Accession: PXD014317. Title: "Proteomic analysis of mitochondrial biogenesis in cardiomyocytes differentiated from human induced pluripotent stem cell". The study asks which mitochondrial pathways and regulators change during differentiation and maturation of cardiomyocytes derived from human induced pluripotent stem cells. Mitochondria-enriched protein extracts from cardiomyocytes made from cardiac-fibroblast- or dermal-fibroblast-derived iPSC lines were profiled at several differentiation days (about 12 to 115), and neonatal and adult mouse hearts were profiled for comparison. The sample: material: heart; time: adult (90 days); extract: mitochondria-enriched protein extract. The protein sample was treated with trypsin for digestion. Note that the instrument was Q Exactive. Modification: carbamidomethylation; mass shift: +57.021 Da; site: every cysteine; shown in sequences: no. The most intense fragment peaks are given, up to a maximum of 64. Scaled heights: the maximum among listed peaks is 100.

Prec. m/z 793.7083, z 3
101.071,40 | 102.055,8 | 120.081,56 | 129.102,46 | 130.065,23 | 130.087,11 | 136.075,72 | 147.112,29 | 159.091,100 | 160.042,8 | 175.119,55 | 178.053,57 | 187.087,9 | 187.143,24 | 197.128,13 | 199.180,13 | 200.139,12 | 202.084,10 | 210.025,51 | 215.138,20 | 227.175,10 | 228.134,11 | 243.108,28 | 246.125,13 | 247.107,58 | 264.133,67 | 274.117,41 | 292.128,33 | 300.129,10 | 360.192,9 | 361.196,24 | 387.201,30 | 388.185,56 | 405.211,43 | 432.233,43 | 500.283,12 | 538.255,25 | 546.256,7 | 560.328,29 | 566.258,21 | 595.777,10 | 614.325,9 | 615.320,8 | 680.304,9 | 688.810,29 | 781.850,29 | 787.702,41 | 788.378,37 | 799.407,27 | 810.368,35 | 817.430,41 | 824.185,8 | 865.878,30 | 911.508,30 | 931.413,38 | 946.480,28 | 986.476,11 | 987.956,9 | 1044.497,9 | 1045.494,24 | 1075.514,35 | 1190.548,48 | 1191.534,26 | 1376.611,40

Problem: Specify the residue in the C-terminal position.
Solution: Arginine, i.e. R.

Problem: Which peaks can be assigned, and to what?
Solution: a1+ 101.071 | imm. E 102.055 | imm. Y 136.075 | imm. W 159.091 | y1+ 175.119 | LL-CO internal 199.180 | KA internal 200.139 | LL internal 227.175 | LN internal 228.134 | NQ internal 243.108 | a2+ 264.133 | b2-H2O+ 274.117 | b2+ 292.128 | NQG internal 300.129 | y2+ 361.196 | b3-H2O+ 387.201 | b3-NH3+ 388.185 | b3+ 405.211 | y3+ 432.233 | b4-H2O+ 500.283 | y8++ 538.255 | y4+ 560.328 | y9++ 595.777 | b5-H2O+ 614.325 | b5-NH3+ 615.320 | y10-NH3++ 680.304 | y10++ 688.810 | y11++ 781.850 | precursor-H2O+++ 787.702 | b7-H2O+ 799.407 | y12++ 810.368 | b7+ 817.430 | y13-NH3++ 865.878 | y14++ 931.413 | y7+ 946.480 | b8-NH3+ 986.476 | y15++ 987.956 | y16++ 1044.497 | y8+ 1075.514 | y9+ 1190.548 | y10+ 1376.611

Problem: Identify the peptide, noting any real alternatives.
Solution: QYLLNQGWWDEEQEKAWR [confident]